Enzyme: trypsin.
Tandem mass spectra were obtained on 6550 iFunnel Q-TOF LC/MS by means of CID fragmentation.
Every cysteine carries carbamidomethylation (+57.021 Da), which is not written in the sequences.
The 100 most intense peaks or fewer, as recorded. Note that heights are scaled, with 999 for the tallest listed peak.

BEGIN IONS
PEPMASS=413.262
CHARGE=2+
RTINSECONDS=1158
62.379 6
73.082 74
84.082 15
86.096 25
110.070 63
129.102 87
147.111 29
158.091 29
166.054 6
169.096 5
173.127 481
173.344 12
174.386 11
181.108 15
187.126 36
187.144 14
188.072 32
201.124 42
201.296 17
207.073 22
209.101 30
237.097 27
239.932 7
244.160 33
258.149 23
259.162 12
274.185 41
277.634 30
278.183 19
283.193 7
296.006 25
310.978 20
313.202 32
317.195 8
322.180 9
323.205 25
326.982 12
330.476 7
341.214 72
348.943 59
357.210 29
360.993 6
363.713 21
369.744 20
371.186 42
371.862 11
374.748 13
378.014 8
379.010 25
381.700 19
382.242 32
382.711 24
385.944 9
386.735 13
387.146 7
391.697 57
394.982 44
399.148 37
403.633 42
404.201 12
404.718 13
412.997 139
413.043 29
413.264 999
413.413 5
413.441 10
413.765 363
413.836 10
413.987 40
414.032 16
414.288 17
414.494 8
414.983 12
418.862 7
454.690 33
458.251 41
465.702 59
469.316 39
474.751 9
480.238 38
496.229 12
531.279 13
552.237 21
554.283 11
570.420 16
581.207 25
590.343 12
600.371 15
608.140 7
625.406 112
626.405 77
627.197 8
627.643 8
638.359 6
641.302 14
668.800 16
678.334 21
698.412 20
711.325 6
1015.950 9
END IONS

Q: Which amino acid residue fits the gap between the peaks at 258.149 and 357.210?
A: Subtraction gives 99.061, which matches the residue mass of valine (V) (99.068).

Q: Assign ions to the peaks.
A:
y1 +K: 147.111
y2 +P: 244.160
y3 +P: 341.214
y4 +K: 469.316
y6 +GV: 625.406
y6++: 313.202
y7++ +I: 369.744
b2 +SI: 201.124
b3 +G: 258.149
b4 +V: 357.210
y1-H2O: 129.102
y3-H2O: 323.205
a2: 173.127
internal GVKP: 382.242
imm. L/I: 86.096
y6 iso1: 626.405

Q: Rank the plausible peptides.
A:
  SIGVKPPK [almost certain, 99%]

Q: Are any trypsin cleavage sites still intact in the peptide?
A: No.

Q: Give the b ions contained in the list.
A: b2, b3 and b4.